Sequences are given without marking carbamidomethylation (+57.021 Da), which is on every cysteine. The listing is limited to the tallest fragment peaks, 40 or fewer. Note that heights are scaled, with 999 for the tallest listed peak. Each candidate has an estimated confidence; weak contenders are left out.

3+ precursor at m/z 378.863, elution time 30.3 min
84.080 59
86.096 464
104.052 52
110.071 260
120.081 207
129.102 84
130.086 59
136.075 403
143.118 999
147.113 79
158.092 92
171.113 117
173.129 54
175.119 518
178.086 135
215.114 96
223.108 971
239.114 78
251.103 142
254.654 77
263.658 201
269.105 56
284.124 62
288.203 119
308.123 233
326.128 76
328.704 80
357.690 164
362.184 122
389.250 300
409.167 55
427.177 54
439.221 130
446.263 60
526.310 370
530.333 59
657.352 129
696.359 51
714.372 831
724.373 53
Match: GISYGMHTIR
Est. probability: 99%
Other possibilities: -
Theoretical neutral mass: 1133.5652 Da
Bond coverage: 8 of 9
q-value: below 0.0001
Protein: 2-oxoisovalerate dehydrogenase subunit alpha (TGME49_239490, S8GG59)
Protein positions: 410-419
Interpreted peaks: 86.096 L/I immonium, 104.052 M immonium, 110.071 H immonium, 136.075 Y immonium, 143.118 a2+, 158.092 y1-NH3+, 171.113 b2+, 175.119 y1+, 223.108 int SY-CO, 239.114 int HT, 251.103 int SY, 254.654 y4-H2O++, 263.658 y4++, 269.105 int MH, 288.203 y2+, 308.123 int SYG, 326.128 int GMH, 357.690 y6++, 389.250 y3+, 427.177 int GMHT, 439.221 y7++, 526.310 y4+, 657.352 y5+, 696.359 y6-H2O+, 714.372 y6+

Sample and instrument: organism=Toxoplasma gondii ME49. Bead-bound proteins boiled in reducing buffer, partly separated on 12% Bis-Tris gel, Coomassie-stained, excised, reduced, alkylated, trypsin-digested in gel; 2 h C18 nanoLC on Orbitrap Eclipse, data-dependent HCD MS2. Experimental condition: strain: ME49; extract: in-gel tryptic digest. Protein digestion was performed with trypsin. Which instrument? Orbitrap Eclipse.